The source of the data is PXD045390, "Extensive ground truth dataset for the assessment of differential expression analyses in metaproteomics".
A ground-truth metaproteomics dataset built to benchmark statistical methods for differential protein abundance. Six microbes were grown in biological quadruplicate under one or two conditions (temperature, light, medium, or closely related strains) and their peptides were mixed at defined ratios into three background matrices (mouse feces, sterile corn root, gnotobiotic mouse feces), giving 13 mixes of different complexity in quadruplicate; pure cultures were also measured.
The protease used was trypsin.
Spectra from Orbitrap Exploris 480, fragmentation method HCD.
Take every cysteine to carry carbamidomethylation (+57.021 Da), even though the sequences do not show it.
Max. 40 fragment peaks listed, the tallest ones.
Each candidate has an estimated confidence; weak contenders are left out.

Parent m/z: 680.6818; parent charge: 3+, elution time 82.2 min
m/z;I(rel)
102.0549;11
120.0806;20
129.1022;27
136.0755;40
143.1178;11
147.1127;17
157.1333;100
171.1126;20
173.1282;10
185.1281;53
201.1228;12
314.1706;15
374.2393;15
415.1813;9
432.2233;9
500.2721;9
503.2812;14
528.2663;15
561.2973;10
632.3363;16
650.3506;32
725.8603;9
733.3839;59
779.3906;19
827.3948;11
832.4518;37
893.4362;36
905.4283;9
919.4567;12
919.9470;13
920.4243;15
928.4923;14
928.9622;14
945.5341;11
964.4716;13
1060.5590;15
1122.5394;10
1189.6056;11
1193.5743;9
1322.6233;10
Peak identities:
- y1 +K, 147.1127
- y4 +GAV, 374.2393
- y5 +E, 503.2812
- y6 +F, 650.3506
- y7 +E, 779.3906
- y8 +N, 893.4362
- y9 +A, 964.4716
- y11 +GT, 1122.5394
- y12 +A, 1193.5743
- y13 +E, 1322.6233
- y14++ +K, 725.8603
- b2 +AL, 185.1281
- b3 +E, 314.1706
- y1-H2O, 129.1022
- y6-H2O, 632.3363
- y17-H2O++, 919.4567
- y17-NH3++, 919.9470
- a2, 157.1333
- imm E, 102.0549
- imm F, 120.0806
- imm Y, 136.0755
Interpretation: ALEYLKEAGTANEFEGAVK
Confidence in the match: almost certain, 99%
Could also be: none
Molecular formula: C91H142N22O31
Intensity explained: 62%
Backbone bonds with an ion: 13 of 18
Measured neutral mass: 2039.024 Da
Probably mixed in: VAEDLVTATGLDR (2+), giving b2 171.1126, b4 415.1813, b5 528.2663, y5 561.2973, y7 733.3839, y8 832.4518, y9 945.5341, y10 1060.5590, y11 1189.6056